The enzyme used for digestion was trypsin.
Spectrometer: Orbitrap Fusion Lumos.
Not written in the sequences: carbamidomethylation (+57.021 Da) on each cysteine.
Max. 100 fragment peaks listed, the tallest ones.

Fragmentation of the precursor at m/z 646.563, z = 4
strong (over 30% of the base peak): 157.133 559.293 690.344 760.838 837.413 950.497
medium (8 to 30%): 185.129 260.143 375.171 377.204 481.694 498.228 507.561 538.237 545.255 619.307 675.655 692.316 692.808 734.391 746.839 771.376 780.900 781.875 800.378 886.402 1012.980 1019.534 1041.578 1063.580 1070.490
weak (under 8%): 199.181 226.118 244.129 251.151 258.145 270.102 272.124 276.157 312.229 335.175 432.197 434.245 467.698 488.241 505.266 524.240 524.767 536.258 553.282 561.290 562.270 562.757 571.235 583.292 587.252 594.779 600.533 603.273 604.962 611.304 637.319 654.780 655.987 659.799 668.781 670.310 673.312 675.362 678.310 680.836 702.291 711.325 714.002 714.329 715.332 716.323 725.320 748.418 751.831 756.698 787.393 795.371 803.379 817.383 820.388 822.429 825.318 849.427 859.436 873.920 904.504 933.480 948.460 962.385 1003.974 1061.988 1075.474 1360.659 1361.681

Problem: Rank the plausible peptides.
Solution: AIMKDPDDHTVCHLLFANQTEK
Certainty: 0.99
Runners-up: -

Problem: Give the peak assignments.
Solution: y2 276.157; y3 377.204; y4 505.266; y5 619.307; y6 690.344; y7 837.413; y8 950.497; y9 1063.580; y11 1360.659; y11++ 680.836; y13++ 780.900; y14++ 849.427; y15+++ 604.962; y17++ 1012.980; y17+++ 675.655; y18++ 1070.490; y18+++ 714.002; y19+++ 756.698; y20+++ 800.378; y20++++ 600.533; b2 185.129; b5 559.293; b7 771.376; b8 886.402; b10++ 562.757; b12++ 692.316; b13++ 760.838; b13+++ 507.561; b14++ 817.383; b14+++ 545.255; b15++ 873.920; y2-H2O 258.145; y4-NH3 488.241; y4-H2O++ 244.129; y6-NH3 673.312; y7-NH3 820.388; y8-NH3 933.480; y17-H2O++ 1003.974; y18-NH3++ 1061.988; b13-H2O++ 751.831; a2 157.133; int. HL 251.151; int. MK 260.143; int. MKD 375.171